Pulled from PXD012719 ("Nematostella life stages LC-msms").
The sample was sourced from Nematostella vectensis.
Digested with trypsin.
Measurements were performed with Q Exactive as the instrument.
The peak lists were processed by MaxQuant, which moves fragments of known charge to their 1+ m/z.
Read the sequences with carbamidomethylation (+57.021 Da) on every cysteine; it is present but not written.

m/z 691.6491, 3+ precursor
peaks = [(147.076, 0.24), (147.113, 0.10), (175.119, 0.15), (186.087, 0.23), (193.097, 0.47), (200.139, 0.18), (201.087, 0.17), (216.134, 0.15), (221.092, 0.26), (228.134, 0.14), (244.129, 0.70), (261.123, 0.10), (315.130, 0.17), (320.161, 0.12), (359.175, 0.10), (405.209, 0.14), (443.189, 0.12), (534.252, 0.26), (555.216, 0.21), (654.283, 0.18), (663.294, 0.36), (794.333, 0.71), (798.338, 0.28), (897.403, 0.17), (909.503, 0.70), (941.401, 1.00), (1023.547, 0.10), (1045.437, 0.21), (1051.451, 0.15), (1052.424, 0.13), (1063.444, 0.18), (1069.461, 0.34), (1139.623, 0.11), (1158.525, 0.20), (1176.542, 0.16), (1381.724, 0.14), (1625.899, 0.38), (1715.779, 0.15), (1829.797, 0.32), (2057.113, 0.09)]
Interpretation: GYVFEHQDSIVSTHDNPQ (90%)
Modified residues: none | Formula: C90H129N25O32 | Cleavages seen: 8 of 17 | From protein: Phytanoyl-CoA dioxygenase (NEMVEDRAFT_v1g238707, A7RJA0) | Protein positions: 330-347 | Taxon: Nematostella vectensis | Residues the ladder does not order: G1-Y2, F4-S9, S12-D15
Annotation: y1 147.076 | a2 193.097 | b2 221.092 | y2 244.129 | b3 320.161 | y7 798.338 | y8 897.403 | b9-H2O 1045.437 | b9 1063.444 | b10-H2O 1158.525 | b10 1176.542 | b15 1715.779 | b16 1829.797